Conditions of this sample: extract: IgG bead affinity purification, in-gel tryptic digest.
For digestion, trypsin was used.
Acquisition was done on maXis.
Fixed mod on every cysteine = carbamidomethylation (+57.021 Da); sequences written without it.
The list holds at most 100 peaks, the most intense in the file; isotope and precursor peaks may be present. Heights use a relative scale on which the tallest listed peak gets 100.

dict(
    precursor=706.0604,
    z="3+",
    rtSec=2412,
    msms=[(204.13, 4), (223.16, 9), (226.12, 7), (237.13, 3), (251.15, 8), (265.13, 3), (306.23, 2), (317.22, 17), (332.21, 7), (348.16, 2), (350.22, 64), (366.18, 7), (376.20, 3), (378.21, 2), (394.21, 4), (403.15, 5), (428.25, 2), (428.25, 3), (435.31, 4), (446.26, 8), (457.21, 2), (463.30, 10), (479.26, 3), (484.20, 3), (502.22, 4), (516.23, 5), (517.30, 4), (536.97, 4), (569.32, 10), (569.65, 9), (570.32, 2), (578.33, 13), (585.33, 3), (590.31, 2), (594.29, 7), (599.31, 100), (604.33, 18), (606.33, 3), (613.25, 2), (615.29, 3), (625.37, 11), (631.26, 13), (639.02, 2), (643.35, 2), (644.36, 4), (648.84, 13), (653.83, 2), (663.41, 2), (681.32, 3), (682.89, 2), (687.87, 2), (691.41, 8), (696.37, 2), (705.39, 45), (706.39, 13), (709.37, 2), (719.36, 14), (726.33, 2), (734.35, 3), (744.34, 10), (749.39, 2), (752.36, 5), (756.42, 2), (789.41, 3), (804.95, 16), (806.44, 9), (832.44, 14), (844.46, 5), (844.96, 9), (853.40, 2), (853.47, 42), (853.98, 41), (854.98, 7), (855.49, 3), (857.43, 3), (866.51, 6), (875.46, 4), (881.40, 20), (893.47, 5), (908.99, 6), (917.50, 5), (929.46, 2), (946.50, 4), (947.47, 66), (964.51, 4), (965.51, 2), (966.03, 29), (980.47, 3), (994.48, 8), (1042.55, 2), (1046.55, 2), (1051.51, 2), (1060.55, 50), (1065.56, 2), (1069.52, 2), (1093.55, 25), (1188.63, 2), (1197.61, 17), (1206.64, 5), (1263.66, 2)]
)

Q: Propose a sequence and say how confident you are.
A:
* GKPQPPFDQVRPALPALER [99%]

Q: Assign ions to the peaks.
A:
m/z 394.21: b4-NH3
m/z 585.33: y5
m/z 625.37: y11 2+
m/z 644.36: y17 3+
m/z 682.89: y12 2+
m/z 756.42: y13 2+
m/z 804.95: y14 2+
m/z 806.44: b15-NH3 2+
m/z 844.96: y15-NH3 2+
m/z 853.47: y15 2+
m/z 853.98: y15 2+ isotope
m/z 866.51: y8
m/z 908.99: y16-NH3 2+
m/z 917.50: y16 2+
m/z 966.03: y17 2+
Probably mixed in: IVHIDIDSAEIGK (2+, m/z 705.39): y2 204.13, y3 317.22, b3 350.22, y4 446.26, b4 463.30, y5 517.30, b5 578.33, y6 604.33, b6 691.41, y7 719.36, y8 832.44, b8 893.47, y9 947.47, b9 964.51, y10 1060.55, b10 1093.55, y11 1197.61, b11 1206.64, b12 1263.66